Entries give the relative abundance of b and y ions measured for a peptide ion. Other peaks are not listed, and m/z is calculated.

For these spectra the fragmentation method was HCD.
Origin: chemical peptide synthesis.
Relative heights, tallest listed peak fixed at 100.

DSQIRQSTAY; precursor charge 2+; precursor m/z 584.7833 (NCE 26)
182.081	88 = y1+
203.066	6 = b2+
253.118	53 = y2+
331.125	14 = b3+
354.166	6 = y3+
364.688	4 = b6++
408.204	3 = b7++
444.209	6 = b4+
458.728	10 = b8++
483.754	5 = y8++
494.246	17 = b9++
569.257	4 = y5+
600.310	14 = b5+
725.358	37 = y6+
728.369	15 = b6+
815.401	19 = b7+
838.442	24 = y7+
916.448	69 = b8+
966.500	8 = y8+
987.485	100 = b9+

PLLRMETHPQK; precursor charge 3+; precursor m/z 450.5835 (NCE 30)
147.113	21 = y1+
211.144	11 = b2+
240.668	3 = b4++
275.171	8 = y2+
305.669	5 = y5++
370.710	4 = b6++
372.224	77 = y3+
421.234	3 = b7++
489.763	27 = b8++
513.761	3 = y8++
538.289	4 = b9++
570.303	71 = y9++
602.319	9 = b10++
626.845	100 = y10++
740.412	18 = b6+
841.460	29 = b7+
870.414	1 = y7+
978.519	15 = b8+

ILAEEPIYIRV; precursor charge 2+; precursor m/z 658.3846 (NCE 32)
227.175	45 = b2+
274.187	6 = y2+
298.213	12 = b3+
380.739	8 = y6++
387.271	5 = y3+
427.255	4 = b4+
550.335	12 = y4+
556.298	1 = b5+
663.419	5 = y5+
760.472	100 = y6+
889.514	29 = y7+
1018.557	30 = y8+
1089.594	90 = y9+
1202.678	11 = y10+

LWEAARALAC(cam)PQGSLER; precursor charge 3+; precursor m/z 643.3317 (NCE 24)
175.119	3 = y1+
300.171	32 = b2+
393.709	39 = y7++
399.716	2 = b7++
429.213	5 = b3+
456.259	2 = b8++
473.724	11 = y8++
491.777	4 = b9++
504.278	2 = y4+
561.299	14 = y5+
571.792	6 = b10++
601.303	1 = y11++
620.319	1 = b11++
679.354	3 = y12++
689.358	4 = y6+
712.859	1 = b13++
714.872	7 = y13++
727.389	2 = b6+
750.391	26 = y14++
786.410	41 = y7+
798.426	4 = b7+
814.912	100 = y15++
907.952	13 = y16++
911.510	4 = b8+
946.441	5 = y8+
982.547	10 = b9+
1017.478	3 = y9+
1142.578	12 = b10+

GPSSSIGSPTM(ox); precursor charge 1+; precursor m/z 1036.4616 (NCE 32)
155.081	3 = b2+
166.053	13 = y1+
242.114	7 = b3+
267.101	17 = y2+
329.146	4 = b4+
364.154	100 = y3+
416.178	4 = b5+
451.186	21 = y4+
508.207	6 = y5+
529.262	3 = b6+
586.283	2 = b7+
621.291	5 = y6+
673.315	5 = b8+
708.323	2 = y7+
871.416	1 = b10+

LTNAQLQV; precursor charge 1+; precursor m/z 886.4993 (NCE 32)
215.139	58 = b2+
246.145	38 = y2+
329.182	87 = b3+
359.229	16 = y3+
400.219	100 = b4+
487.287	12 = y4+
528.278	50 = b5+
641.362	55 = b6+

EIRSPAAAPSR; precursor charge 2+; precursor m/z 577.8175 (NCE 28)
175.119	7 = y1+
335.188	1 = y7++
359.204	5 = y3+
399.235	5 = b3+
430.241	2 = y4+
456.754	2 = y9++
486.267	2 = b4+
513.296	100 = y10++
669.368	10 = y7+
725.394	2 = b7+
756.400	11 = y8+
796.431	14 = b8+
980.516	5 = b10+

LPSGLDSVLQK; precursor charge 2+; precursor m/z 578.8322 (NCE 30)
147.113	18 = y1+
211.144	12 = b2+
275.171	5 = y2+
298.176	1 = b3+
355.198	5 = b4+
388.255	5 = y3+
522.290	100 = y10++
574.356	7 = y5+
689.383	12 = y6+
769.409	7 = b8+
802.467	2 = y7+
859.488	13 = y8+
946.520	39 = y9+
1043.573	10 = y10+